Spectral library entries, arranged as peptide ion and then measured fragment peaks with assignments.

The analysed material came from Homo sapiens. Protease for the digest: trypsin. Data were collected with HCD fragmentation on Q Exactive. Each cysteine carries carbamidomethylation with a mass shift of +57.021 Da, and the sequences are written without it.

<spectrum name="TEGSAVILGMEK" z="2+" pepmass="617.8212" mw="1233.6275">
<mz_array>102.055 110.071 120.081 129.066 129.102 130.086 136.076 140.070 141.065 147.113 158.093 168.065 175.119 185.092 186.087 201.123 203.102 226.118 231.097 240.097 288.203 303.875 369.139 464.217 470.188 574.329 577.300 615.320 621.282 645.368 672.340 690.384 734.368 782.423 789.456 847.448 853.454 860.488 976.489 1004.543</mz_array>
<intensity_array>16 34 31 12 75 21 38 16 14 28 23 14 33 15 18 13 100 12 58 23 25 12 16 37 28 11 35 12 23 25 19 38 23 27 24 15 16 14 15 78</intensity_array>
<label>"imm E" "" "" "" "y1-H2O" "y1-NH3" "" "" "" "y1" "" "" "" "" "" "" "a2" "" "b2" "" "" "" "" "y4" "" "" "y5" "" "" "" "" "y6" "" "" "y7" "" "" "y8" "" "y10"</label>
</spectrum>
Probability: 99%

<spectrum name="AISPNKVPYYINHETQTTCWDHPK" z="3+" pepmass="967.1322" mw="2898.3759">
<mz_array>110.071 129.102 136.075 147.112 157.133 185.128 212.103 226.154 235.118 244.165 272.160 340.197 350.134 381.224 427.229 439.265 452.702 526.297 692.406 710.416 770.330 813.918 814.416 876.746 904.395 905.757 906.090 934.978 943.405 961.458 1044.453 1086.481 1086.977 1095.485 1145.020 1172.512 1273.562 1314.613 1360.715 1402.603</mz_array>
<intensity_array>47 21 22 11 37 30 18 12 12 57 14 36 12 34 19 37 13 33 13 42 13 13 18 15 13 15 30 25 13 27 18 18 32 100 23 13 40 15 13 24</intensity_array>
<label>"imm H" "y1-H2O" "imm Y" "y1" "a2" "b2" "int. PN" "y2-H2O" "int. HP" "y2" "b3" "int. PNK" "" "y3" "int. SPNK" "int. PNKV" "" "" "b7-H2O" "b7" "y12^2" "b14^2" "b14^2 M+1" "y21^3" "" "y22^3" "y22^3 M+1" "" "y7" "prec-NH3^3" "y8" "y17-H2O^2" "y17-NH3^2" "y17^2" "y18^2" "y9" "y10" "y21^2" "b12" "y11"</label>
</spectrum>
Probability: 99%

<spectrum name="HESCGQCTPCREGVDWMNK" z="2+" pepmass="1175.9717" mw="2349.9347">
<mz_array>110.071 130.660 130.716 239.113 249.098 261.155 267.108 294.060 354.139 392.195 578.273 693.299 699.249 824.485 849.391 859.278 887.337 942.314 960.327 966.377 980.376 1028.610 1042.920 1045.896 1102.917 1107.440 1111.924 1130.469 1153.957 1158.453 1166.964 1167.460 1391.617 1492.670 1502.548 1507.564 1652.693 1658.650 1773.669 2084.839</mz_array>
<intensity_array>21 22 16 11 9 19 41 7 9 14 73 17 14 14 10 12 34 9 23 11 23 8 49 34 40 29 28 13 10 22 55 100 38 9 9 10 11 10 56 14</intensity_array>
<label>"imm H" "" "" "a2" "b2-H2O" "y2" "b2" "" "b3" "y3" "y4" "y5" "b6" "" "y7" "b7" "b15^2" "b8-H2O" "b8" "" "b16^2" "" "y17^2" "b17^2" "b18^2" "y18^2" "" "" "" "" "prec-H2O^2" "prec-NH3^2" "y11" "y12" "b12" "" "y13" "b14" "b15" "y17"</label>
</spectrum>
Probability: 99%

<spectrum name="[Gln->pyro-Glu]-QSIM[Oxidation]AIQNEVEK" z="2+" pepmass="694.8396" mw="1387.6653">
<mz_array>120.081 129.102 130.086 147.112 185.165 200.139 219.079 226.118 234.123 258.144 276.155 294.144 312.155 367.197 372.223 375.223 398.749 441.178 459.190 461.282 473.272 530.227 595.354 618.307 662.840 666.427 689.388 705.366 728.355 729.339 746.366 796.491 809.449 849.422 859.450 867.526 930.487 952.432 1003.445 1102.514</mz_array>
<intensity_array>13 31 12 20 11 13 11 12 14 18 16 17 31 25 37 14 13 13 100 15 14 37 71 25 17 28 13 16 17 30 55 37 13 20 47 14 61 10 23 18</intensity_array>
<label>"" "y1-H2O" "y1-NH3" "y1" "" "" "int. M[Oxidation]A" "" "" "y2-H2O" "y2" "b3-H2O" "b3" "" "" "y3" "" "b4-H2O" "b4" "" "" "b5" "" "y5" "prec-CH4SO^2" "" "" "" "y6-H2O" "y6-NH3" "y6" "" "" "" "y7" "" "y8" "" "" ""</label>
</spectrum>
Probability: 99%